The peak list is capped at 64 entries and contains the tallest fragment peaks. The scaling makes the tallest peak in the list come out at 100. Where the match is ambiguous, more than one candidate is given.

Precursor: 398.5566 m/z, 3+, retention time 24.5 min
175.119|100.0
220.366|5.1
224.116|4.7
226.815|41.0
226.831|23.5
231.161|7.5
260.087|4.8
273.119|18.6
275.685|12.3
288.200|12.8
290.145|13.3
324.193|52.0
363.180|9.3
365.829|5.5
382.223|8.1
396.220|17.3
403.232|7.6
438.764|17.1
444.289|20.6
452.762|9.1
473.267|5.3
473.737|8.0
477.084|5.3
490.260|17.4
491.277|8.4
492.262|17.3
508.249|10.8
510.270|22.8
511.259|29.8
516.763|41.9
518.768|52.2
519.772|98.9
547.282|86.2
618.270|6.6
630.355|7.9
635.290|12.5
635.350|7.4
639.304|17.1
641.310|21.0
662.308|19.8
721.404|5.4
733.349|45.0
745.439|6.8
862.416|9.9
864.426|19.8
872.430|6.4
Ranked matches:
1) [TMTpro]-RADGSLDR 0.99
Mods: a TMTpro tag on the N-terminus
Chemical formula: C42[13C]7H85N15[15N]2O17
Bonds covered: 7 of 7
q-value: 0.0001
Residues the ladder does not order: none
Peak identities: 175.119: y1, 231.161: b1 2+, 260.087: internal DGS, 273.119: y2-NH3, 290.145: y2, 324.193: b3 2+, 396.220: b5 2+, 403.232: y3, 452.762: b6 2+, 490.260: y4, 510.270: b7 2+, 547.282: y5, 630.355: b3-NH3, 662.308: y6, 733.349: y7

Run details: Digestion: trypsin. For these measurements the instrument was Orbitrap Fusion Lumos.